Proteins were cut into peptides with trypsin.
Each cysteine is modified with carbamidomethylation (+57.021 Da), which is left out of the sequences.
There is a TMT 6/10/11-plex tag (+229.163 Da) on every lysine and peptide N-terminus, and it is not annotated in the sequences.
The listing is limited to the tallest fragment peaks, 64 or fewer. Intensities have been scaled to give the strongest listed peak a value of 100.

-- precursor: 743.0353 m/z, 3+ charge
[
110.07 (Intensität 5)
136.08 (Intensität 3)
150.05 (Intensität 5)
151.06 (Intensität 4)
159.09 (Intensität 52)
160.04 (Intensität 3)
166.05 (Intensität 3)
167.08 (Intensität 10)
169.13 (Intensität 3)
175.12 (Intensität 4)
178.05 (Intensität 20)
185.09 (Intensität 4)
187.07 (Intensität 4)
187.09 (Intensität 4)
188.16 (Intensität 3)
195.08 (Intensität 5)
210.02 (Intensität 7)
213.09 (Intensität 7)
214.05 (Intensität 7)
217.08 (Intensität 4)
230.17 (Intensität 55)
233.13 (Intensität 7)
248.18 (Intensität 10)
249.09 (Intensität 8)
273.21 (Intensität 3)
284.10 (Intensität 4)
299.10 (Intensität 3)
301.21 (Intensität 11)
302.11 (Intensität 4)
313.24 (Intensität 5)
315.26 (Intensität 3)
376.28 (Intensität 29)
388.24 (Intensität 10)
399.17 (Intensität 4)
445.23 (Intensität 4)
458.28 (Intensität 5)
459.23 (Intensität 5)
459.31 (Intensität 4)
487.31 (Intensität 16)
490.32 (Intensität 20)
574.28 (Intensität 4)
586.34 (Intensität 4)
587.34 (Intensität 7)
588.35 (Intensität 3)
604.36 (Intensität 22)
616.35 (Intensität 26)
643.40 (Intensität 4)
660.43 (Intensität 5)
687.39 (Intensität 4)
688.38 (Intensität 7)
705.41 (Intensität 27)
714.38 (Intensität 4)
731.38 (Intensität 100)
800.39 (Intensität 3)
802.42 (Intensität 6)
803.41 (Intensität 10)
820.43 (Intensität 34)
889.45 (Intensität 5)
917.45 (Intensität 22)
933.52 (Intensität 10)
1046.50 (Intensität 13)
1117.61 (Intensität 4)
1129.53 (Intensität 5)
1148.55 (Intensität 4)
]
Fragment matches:
376.28  y1
490.32  y2
604.36  y3
705.41  y4
820.43  y5
933.52  y6
301.21  b1
388.24  b2
487.31  b3
616.35  b4
731.38  b5
917.45  b6
1046.50  b7
587.34  y3-NH3
687.39  y4-H2O
688.38  y4-NH3
802.42  y5-H2O
803.41  y5-NH3
1117.61  y8-CH4SO
1129.53  b8-H2O
273.21  a1
459.31  a3
217.08  internal DT
249.09  internal TM[Oxidation]
302.11  internal DW
159.09  immonium W
230.17  whole tag
Plausible peptides:
  ASVEDWETM[Oxidation]IDTNNK	very high
Matched intensity: 73%
Cleavages seen: 13 of 14
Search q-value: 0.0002